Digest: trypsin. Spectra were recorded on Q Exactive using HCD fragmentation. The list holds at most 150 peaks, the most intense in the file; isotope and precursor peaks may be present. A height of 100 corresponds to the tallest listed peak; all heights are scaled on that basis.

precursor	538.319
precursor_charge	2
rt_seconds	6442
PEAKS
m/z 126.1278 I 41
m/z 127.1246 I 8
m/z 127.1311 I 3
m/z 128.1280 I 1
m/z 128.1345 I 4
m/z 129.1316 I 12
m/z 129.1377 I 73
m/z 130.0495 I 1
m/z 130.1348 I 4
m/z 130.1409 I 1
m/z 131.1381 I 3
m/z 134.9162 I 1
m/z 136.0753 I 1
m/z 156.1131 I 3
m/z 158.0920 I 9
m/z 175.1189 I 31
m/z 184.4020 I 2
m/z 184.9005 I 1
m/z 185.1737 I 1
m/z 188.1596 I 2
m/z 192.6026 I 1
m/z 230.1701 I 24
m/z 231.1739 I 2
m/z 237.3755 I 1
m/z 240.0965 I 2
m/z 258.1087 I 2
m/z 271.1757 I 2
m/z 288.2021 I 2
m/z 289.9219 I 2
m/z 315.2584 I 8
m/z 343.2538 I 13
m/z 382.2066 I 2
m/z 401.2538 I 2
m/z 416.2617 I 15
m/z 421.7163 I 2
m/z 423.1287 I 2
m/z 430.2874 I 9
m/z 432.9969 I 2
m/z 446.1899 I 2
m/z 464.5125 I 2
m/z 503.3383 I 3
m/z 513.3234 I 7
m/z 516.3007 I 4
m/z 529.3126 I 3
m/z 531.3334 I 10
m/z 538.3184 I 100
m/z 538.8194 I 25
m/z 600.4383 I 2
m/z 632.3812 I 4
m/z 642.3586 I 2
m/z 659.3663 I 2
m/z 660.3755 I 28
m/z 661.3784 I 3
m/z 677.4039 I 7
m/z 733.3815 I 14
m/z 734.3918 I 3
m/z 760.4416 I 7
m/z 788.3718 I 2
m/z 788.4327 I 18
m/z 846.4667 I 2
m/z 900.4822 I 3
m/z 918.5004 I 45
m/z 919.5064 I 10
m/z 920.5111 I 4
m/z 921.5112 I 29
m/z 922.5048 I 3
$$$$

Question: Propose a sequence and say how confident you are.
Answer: [TMT6plex]-LSTEQLR
Probability: 0.99

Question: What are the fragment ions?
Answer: 538.3184 precursor++; 129.1377 reporter ion; 126.1278 reporter ion; 175.1189 y1+; 660.3755 b4+; 538.8194 precursor++ 13C; 230.1701 tag ion; 788.4327 b5+; 416.2617 y3+; 733.3815 y6+; 343.2538 b1+; 129.1316 reporter ion; 531.3334 b3+; 158.0920 y1-NH3+; 430.2874 b2+; 127.1246 reporter ion; 315.2584 a1+; 513.3234 b3-H2O+; 760.4416 a5+; 632.3812 a4+; 128.1345 reporter ion; 130.1348 reporter ion; 661.3784 b4+ 13C; 503.3383 a3+; 127.1311 reporter ion; 529.3126 precursor-H2O++; 131.1381 reporter ion; 642.3586 b4-H2O+; 288.2021 y2+; 271.1757 y2-NH3+; 240.0965 internal EQ-H2O; 446.1899 internal STEQ; 258.1087 internal EQ; 231.1739 tag ion 13C; 130.1409 reporter ion; 128.1280 reporter ion